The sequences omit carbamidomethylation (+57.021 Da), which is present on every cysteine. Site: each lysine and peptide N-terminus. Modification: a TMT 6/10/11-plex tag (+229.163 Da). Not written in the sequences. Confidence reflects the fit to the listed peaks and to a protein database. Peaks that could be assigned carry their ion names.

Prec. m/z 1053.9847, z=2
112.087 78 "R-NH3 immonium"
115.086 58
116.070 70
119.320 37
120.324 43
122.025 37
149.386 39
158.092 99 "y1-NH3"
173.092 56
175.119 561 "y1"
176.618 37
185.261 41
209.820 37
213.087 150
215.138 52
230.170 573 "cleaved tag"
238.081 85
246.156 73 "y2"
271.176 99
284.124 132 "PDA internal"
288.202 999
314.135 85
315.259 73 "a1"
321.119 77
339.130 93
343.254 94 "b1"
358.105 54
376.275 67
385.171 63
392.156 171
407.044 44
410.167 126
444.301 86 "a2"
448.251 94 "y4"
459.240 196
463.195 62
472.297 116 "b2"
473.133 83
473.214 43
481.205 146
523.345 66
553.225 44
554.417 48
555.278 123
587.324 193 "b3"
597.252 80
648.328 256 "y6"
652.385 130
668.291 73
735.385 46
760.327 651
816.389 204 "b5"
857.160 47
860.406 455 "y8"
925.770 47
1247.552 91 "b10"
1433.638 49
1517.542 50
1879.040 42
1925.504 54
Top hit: LEDNDSAASDPDAETTAR, very high
Formula: C81[13C]4H136N23[15N]O38; Calculated monoisotopic mass: 2105.9552 Da; Error: -0.2 ppm; Intensity explained: 40%; Source protein: Centrosomal protein of 41 kDa (CEP41, Q9BYV8); Location: 91-108; Organism: Homo sapiens; Order taken from the database: N4-D5, S6-D10, P11-D12, A13-E14

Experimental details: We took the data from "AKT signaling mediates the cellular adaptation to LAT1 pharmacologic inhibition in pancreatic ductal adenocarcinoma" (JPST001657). Sample from Homo sapiens. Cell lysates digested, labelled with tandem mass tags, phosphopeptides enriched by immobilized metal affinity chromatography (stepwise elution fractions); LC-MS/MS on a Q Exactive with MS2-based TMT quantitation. Experimental condition: strain: MIA PaCa-2; material: cells. Protein cleavage by trypsin. Instrument of acquisition: Q Exactive.